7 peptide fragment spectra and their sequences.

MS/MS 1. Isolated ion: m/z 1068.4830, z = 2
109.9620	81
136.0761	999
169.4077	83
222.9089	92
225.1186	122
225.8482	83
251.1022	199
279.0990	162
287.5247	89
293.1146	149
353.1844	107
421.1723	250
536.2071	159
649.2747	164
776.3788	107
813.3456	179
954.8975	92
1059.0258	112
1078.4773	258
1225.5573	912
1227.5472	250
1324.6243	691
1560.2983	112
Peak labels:
- 136.0761: imm Y
- 1225.5573: y10
- 1324.6243: y11
- 1078.4773: y9
- 421.1723: YEQ internal
- 251.1022: a2
- 279.0990: b2
- 293.1146: YE internal
- 776.3788: y7
Proposed sequence: YDYEQLVFC[+71.0371]QDEQSGLK - probable, 90%

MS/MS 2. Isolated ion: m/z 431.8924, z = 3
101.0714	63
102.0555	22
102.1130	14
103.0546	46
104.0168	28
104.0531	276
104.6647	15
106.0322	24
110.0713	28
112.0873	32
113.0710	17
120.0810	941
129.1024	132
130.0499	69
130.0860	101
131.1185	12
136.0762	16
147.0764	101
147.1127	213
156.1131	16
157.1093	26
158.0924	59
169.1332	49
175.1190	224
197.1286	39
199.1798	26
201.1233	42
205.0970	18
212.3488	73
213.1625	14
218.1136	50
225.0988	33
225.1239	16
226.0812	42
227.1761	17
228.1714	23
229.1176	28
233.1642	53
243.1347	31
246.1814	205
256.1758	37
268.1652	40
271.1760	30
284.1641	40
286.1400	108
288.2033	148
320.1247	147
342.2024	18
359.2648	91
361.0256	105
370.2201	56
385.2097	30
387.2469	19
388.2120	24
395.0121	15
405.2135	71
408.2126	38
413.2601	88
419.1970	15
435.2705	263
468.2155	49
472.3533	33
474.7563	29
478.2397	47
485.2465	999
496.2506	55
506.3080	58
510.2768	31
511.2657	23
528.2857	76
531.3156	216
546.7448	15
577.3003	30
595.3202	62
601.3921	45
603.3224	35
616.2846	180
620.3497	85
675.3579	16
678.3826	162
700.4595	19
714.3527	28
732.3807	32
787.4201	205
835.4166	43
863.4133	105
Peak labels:
- 485.2465: b4
- 120.0810: b2-NH3²⁺
- 104.0531: imm M
- 531.3156: y5
- 147.1127: y1
- 246.1814: y2
- 616.2846: b5
- 678.3826: y6
- 320.1247: FGD internal
- 129.1024: y1-H2O
- 286.1400: GDI internal
- 130.0860: y1-NH3
- 359.2648: y3
- 405.2135: y7²⁺
- 370.2201: b3
- 468.2155: b4-NH3
- 201.1233: DI-CO internal
- 256.1758: b2
- 112.0873: imm R-NH3
- 385.2097: GDIV internal
- 229.1176: DI internal
- 228.1714: y2-H2O
- 205.0970: FG internal
Proposed sequence: RVNDMFGDIVK - confident, 99%

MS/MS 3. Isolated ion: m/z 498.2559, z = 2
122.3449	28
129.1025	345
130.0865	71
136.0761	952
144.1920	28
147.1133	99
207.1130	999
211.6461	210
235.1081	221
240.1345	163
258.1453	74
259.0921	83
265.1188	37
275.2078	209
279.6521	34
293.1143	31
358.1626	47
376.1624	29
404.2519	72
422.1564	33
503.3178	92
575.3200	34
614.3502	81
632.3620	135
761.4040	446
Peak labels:
- 207.1130: a2
- 136.0761: imm Y
- 761.4040: y6
- 129.1025: y1-H2O
- 235.1081: b2
- 275.2078: y2
- 240.1345: EK-H2O internal
- 632.3620: y5
- 147.1133: y1
- 503.3178: y4
- 259.0921: EE internal
- 614.3502: y5-H2O
- 258.1453: EK internal
- 404.2519: y3
- 130.0865: y1-NH3
- 358.1626: EEV internal
- 265.1188: YE-CO internal
- 422.1564: YEE internal
- 293.1143: YE internal
Proposed sequence: AYEEVEKK - confident, 99%

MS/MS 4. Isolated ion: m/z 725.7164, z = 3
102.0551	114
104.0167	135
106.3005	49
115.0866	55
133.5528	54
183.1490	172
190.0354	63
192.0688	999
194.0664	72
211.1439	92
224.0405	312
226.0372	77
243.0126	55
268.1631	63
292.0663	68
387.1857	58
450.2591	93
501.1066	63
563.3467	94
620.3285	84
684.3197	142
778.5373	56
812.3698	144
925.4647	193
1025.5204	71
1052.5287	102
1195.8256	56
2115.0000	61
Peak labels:
- 925.4647: y8
- 812.3698: y7
- 684.3197: y6
- 102.0551: imm E
- 1052.5287: b11
- 563.3467: b6-H2O
- 450.2591: y4
- 268.1631: GPL internal
Proposed sequence: VGPLTIGGNNEVVIQSM[+15.9949]TTTK - probable, 90%

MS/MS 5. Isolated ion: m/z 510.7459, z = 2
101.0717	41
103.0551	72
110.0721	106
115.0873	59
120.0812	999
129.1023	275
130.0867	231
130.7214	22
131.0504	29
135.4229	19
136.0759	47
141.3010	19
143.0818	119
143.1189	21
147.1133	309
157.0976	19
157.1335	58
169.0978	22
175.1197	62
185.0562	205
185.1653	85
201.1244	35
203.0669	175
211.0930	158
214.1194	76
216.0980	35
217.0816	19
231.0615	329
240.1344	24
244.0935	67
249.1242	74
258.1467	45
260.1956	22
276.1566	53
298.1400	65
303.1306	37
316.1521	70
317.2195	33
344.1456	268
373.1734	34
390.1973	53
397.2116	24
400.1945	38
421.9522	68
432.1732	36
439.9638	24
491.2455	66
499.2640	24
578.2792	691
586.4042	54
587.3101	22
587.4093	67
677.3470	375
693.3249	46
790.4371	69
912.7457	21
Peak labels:
- 578.2792: y5
- 677.3470: y6
- 231.0615: b2
- 147.1133: y1
- 129.1023: y1-H2O
- 344.1456: b3
- 130.0867: y1-NH3
- 203.0669: a2
- 316.1521: a3
- 790.4371: y7
- 244.0935: NE internal
- 491.2455: y4
- 390.1973: y3
- 276.1566: y2
- 258.1467: y2-H2O
- 303.1306: STN internal
- 432.1732: STNE internal
- 216.0980: TN internal
- 373.1734: y3-NH3
Proposed sequence: DDLVSTNEK - confident, 99%

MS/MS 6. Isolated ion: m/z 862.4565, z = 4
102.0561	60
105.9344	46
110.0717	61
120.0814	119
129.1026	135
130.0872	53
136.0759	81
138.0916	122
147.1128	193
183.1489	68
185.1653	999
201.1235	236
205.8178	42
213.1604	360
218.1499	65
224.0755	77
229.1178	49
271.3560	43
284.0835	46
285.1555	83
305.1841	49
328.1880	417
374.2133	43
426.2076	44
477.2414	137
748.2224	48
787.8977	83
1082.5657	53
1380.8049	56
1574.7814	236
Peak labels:
- 185.1653: a2
- 328.1880: b3
- 213.1604: b2
- 201.1235: y2-NH3
- 1574.7814: y13
- 147.1128: y1
- 129.1026: y1-H2O
- 120.0814: imm F
- 787.8977: y13²⁺
- 136.0759: imm Y
- 218.1499: y2
- 110.0717: imm H
- 102.0561: imm E
- 130.0872: y1-NH3
- 1082.5657: y18²⁺
- 305.1841: y3
- 229.1178: DL internal
Proposed sequence: LVDLTNYLLTHPHELIPLTFFSERYESAK - probable, 90%

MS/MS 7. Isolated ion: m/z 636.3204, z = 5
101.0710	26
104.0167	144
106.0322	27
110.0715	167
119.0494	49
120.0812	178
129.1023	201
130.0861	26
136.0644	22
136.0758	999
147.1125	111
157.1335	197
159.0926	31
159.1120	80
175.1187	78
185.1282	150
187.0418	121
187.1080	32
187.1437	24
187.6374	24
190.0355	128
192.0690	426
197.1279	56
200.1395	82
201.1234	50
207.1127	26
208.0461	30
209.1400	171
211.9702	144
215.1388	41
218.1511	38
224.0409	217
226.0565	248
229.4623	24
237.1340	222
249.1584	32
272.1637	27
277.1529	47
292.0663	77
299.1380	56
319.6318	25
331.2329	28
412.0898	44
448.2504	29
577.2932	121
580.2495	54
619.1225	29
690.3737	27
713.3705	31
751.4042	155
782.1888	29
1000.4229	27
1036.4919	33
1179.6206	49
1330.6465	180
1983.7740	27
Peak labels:
- 136.0758: imm Y
- 129.1023: y1-H2O
- 157.1335: a2
- 1330.6465: y13
- 120.0812: imm F
- 110.0715: imm H
- 751.4042: y7
- 185.1282: b2
- 147.1125: y1
- 200.1395: y2-H2O
- 197.1279: TL-H2O internal
- 580.2495: PGSSNH internal
- 201.1234: y2-NH3
- 1179.6206: b11
- 277.1529: LY internal
- 215.1388: TL internal
- 218.1511: y2
- 1036.4919: b19-NH3²⁺
- 249.1584: LY-CO internal
- 331.2329: y3
- 272.1637: b3
- 130.0861: y1-NH3
- 101.0710: imm Q
- 187.1437: TL-CO internal
Proposed sequence: IASFLENHPAVQTLYYPGSSNHPGHELAK - probable, 90%

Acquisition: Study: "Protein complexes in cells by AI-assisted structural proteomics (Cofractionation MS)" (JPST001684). Derived from Bacillus subtilis subsp. subtilis str. 168. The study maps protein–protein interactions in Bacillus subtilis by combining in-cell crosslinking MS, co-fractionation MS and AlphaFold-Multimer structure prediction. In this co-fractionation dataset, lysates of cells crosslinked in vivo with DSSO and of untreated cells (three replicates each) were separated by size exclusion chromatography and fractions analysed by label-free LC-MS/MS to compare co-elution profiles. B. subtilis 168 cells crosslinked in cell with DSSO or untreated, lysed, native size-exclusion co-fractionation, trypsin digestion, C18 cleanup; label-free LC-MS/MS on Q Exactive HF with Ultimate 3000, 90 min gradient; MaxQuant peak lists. For digestion, trypsin was used.